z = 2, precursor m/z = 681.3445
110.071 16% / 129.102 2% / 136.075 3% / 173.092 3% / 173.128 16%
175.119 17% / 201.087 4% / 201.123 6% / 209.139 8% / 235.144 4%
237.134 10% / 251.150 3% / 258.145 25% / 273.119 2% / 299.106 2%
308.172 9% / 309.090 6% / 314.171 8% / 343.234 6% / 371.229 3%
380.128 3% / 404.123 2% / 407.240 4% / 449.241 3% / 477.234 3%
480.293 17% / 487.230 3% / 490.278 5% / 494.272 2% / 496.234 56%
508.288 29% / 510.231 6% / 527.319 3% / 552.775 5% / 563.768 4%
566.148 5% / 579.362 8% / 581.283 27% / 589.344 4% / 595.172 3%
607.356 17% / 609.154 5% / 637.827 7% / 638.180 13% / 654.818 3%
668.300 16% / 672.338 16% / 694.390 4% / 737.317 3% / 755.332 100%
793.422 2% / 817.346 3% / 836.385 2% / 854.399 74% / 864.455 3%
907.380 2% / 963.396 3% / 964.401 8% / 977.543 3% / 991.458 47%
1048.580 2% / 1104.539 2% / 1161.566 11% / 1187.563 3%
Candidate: SLGLHVSSAGYDR (0.99)
Elemental formula: C58H92N18O20
Explained intensity: 85%
Bonds covered: 9 of 12
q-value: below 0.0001
Taxon: Pisum sativum
Observed mass: 1360.674 Da
Residues the ladder does not order: S8-A9, G10-D12
Peak assignments:
175.119 → y1 +R
510.231 → y4 +GYD
668.300 → y6 +SA
755.332 → y7 +S
854.399 → y8 +V
991.458 → y9 +H
496.234 → y9++
1104.539 → y10 +L
552.775 → y10++
1161.566 → y11 +G
581.283 → y11++
637.827 → y12++ +L
201.123 → b2 +SL
258.145 → b3 +G
371.229 → b4 +L
508.288 → b5 +H
607.356 → b6 +V
694.390 → b7 +S
1187.563 → b12
273.119 → y2-NH3
737.317 → y7-H2O
836.385 → y8-H2O
487.230 → y9-H2O++
490.278 → b5-H2O
589.344 → b6-H2O
173.128 → a2
343.234 → a4
480.293 → a5
579.362 → a6
672.338 → p-H2O++
209.139 → internal HV-CO
237.134 → internal HV
251.150 → internal LH
308.172 → internal GLH
407.240 → internal GLHV
110.071 → imm(H)
136.075 → imm(Y)

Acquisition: organism=Lathyrus oleraceus. Protein cleavage by trypsin. Spectra from Orbitrap Eclipse.